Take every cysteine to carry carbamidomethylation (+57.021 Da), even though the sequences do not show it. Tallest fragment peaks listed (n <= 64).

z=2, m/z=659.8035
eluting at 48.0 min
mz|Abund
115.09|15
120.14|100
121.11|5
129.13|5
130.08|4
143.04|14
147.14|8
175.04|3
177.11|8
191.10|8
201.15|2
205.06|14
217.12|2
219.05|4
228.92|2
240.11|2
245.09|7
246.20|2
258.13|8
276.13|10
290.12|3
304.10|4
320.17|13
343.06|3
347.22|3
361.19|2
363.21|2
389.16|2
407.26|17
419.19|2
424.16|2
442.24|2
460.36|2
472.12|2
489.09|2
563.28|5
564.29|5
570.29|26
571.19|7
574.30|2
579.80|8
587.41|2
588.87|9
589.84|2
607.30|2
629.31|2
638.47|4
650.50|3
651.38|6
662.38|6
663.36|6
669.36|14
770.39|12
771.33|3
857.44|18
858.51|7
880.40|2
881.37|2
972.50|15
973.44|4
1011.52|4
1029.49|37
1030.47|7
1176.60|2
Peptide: AAFGDSTVYMEK
P(correct): 0.99
Elemental formula: C58H87N13O20S | Monoisotopic mass: 1317.5911 Da | Precursor error: +1.0 ppm | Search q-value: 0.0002
Interpreted peaks: 147.14 y1 +K | 276.13 y2 +E | 407.26 y3 +M | 570.29 y4 +Y | 669.36 y5 +V | 770.39 y6 +T | 857.44 y7 +S | 972.50 y8 +D | 1029.49 y9 +G | 1176.60 y10 +F | 588.87 y10(2+) | 143.04 b2 +AA | 290.12 b3 +F | 347.22 b4 +G | 129.13 y1-H2O | 258.13 y2-H2O | 1011.52 y9-H2O | 579.80 y10-H2O(2+) | 115.09 a2 | 120.14 immonium F | 571.19 y4 isotope | 771.33 y6 isotope | 858.51 y7 isotope | 973.44 y8 isotope | 1030.47 y9 isotope

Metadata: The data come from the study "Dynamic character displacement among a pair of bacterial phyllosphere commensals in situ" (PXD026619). The study's record names Rhizobium sp. Leaf68 and Sphingomonas sp. Leaf257. Protease used: trypsin. Instrument: Orbitrap Fusion (fragmentation by HCD). Fragments were measured at unit resolution, so match them within 0.5 m/z.